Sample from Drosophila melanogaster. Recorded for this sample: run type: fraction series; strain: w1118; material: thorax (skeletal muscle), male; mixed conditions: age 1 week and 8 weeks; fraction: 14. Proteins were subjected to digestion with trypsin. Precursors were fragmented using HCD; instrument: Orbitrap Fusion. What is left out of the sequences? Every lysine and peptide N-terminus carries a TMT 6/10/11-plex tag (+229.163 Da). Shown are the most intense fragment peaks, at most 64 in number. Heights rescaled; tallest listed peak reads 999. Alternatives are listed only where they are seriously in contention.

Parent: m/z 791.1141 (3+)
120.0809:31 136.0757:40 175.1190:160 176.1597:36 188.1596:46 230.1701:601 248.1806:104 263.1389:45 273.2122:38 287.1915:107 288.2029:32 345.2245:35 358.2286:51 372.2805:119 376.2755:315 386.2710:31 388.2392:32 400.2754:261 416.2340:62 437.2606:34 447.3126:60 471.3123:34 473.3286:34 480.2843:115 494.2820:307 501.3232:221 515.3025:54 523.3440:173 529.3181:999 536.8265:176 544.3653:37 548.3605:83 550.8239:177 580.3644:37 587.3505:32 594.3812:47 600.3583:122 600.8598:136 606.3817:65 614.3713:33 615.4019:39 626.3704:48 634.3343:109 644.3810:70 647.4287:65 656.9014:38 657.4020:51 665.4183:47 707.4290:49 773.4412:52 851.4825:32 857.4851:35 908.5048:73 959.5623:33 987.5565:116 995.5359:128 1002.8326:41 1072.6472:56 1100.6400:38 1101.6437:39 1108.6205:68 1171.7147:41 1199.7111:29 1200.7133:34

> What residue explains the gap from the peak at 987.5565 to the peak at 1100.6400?
Difference 113.0835, in line with leucine or isoleucine (L/I) (residue mass 113.0841).

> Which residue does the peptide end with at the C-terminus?
Lysine, written K.

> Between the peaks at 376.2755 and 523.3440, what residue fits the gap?
That is a gap of 147.0685, so it matches phenylalanine (F) (residue mass 147.0684).

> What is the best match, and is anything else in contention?
1. RPLYNNIVLSGGSTM[Oxidation]FK, probability 99%

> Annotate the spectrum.
immonium F at 120.0809, immonium Y at 136.0757, whole tag at 230.1701, y1+ at 376.2755, b1+ at 386.2710, b5++ at 437.2606, b6++ at 494.2820, y2+ at 523.3440, b7++ at 550.8239, b8++ at 600.3583, b8++ isotope at 600.8598, y3-CH4SO+ at 606.3817, b9++ at 656.9014, b9++ isotope at 657.4020, y4-CH4SO+ at 707.4290, b14++ at 851.4825, y7-CH4SO+ at 908.5048, a6+ at 959.5623, b6+ at 987.5565, y8-CH4SO+ at 995.5359, a7+ at 1072.6472, b7+ at 1100.6400, b7+ isotope at 1101.6437, y9-CH4SO+ at 1108.6205, a8+ at 1171.7147, b8+ at 1199.7111, b8+ isotope at 1200.7133

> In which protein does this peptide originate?
Actin-related protein 3 (Arp3, P32392), residues 313 to 329.